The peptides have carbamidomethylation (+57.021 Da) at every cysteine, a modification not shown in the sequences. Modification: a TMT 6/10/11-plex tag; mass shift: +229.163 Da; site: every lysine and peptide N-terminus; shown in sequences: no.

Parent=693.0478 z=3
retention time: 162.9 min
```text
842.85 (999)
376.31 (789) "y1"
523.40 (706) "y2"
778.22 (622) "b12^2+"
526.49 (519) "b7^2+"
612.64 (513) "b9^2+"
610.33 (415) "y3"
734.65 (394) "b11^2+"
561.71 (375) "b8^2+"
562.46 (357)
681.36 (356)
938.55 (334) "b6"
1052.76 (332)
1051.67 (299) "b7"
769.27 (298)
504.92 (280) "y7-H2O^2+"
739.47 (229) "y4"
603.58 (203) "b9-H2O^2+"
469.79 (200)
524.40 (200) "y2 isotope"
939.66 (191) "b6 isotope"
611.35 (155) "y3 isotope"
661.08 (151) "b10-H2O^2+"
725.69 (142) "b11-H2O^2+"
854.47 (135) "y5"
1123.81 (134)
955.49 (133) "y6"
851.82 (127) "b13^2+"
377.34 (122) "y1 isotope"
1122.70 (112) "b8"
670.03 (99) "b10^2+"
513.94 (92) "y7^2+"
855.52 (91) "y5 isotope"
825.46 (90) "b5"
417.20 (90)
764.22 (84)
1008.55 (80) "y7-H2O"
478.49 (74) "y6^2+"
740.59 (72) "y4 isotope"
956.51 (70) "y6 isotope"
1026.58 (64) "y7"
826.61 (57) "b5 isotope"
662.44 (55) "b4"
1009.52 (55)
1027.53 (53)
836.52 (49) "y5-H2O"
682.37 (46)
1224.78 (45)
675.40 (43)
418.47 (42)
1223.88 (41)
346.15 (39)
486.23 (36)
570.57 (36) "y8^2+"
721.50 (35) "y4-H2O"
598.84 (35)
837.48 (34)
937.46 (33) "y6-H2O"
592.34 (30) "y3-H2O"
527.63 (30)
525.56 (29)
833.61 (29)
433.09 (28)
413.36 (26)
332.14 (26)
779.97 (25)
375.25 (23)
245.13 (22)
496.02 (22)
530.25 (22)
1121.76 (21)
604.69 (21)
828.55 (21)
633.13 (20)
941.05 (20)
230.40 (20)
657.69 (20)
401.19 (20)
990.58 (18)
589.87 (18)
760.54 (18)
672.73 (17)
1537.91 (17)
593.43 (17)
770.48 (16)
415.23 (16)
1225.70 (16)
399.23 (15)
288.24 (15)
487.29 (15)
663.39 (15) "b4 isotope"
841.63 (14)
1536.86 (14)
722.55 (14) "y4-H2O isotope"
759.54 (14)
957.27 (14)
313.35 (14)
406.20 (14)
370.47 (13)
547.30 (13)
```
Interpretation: GLFDYLIATDESFK [confident]
Chemical formula: C92[13C]8H151N17[15N]2O28
Calculated mass: 2076.1185 Da
Error: +1.5 ppm
Matched intensity: 67%
Bond coverage: 10 of 13
Neutral mass: 2076.122 Da
Order not shown by the fragments: G1-D4

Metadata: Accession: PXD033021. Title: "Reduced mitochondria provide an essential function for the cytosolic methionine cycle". Species of origin: Paratrimastix pyriformis. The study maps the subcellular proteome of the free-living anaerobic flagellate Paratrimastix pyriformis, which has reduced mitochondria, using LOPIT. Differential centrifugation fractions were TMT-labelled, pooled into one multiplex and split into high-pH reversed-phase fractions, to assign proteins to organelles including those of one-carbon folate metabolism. The sample: material: cells; tmt channels: differential centrifugation subcellular fractions (LOPIT). The protein sample was treated with trypsin for digestion. The instrument was Orbitrap Fusion, and the fragmentation method was CID. Low-resolution MS/MS; allow 0.5 m/z on fragment masses.